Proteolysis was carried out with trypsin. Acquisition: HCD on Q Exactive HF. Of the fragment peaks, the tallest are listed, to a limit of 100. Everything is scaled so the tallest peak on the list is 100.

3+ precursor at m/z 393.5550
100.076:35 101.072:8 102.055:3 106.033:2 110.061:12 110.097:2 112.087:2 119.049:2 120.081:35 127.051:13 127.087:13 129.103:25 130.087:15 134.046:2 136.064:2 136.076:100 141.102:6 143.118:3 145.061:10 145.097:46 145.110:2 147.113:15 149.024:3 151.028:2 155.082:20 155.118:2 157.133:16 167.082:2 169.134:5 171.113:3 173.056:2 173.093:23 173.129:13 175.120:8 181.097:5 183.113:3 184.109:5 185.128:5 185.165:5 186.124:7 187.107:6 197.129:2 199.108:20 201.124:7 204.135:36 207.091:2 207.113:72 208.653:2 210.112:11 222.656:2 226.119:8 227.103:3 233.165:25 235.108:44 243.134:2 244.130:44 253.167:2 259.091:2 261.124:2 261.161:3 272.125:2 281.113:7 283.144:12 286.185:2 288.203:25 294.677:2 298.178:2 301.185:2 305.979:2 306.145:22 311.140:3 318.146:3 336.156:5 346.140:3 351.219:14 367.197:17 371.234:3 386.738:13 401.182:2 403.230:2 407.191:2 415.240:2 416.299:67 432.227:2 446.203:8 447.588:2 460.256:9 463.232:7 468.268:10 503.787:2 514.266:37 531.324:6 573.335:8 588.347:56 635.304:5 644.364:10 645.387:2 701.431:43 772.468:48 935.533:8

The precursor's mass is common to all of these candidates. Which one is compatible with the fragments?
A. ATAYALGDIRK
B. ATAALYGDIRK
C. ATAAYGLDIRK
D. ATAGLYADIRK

Which one? A, ATAYALGDIRK. How many b and y ions does each candidate match? 16 for A, 11 for B, 11 for C and 9 for D.

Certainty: very high
Matched peaks: 112.087 -> immonium R-NH3; 129.103 -> y1-H2O; 130.087 -> y1-NH3; 136.076 -> immonium Y; 143.118 -> internal LG-CO; 145.061 -> internal GD-CO; 145.097 -> a2; 147.113 -> y1; 155.082 -> b2-H2O; 157.133 -> internal AL-CO; 171.113 -> internal LG; 173.056 -> internal GD; 173.093 -> b2; 185.128 -> internal AL; 207.113 -> internal AY-CO; 208.653 -> y3 2+; 226.119 -> b3-H2O; 235.108 -> internal AY; 244.130 -> b3; 286.185 -> y2-NH3; 294.677 -> y5 2+; 306.145 -> internal AYA; 318.146 -> internal TAY-H2O; 336.156 -> internal TAY; 351.219 -> y6 2+; 386.738 -> y7 2+; 407.191 -> b4; 416.299 -> y3; 468.268 -> y8 2+; 503.787 -> y9 2+; 531.324 -> y4; 588.347 -> y5; 701.431 -> y6; 772.468 -> y7; 935.533 -> y8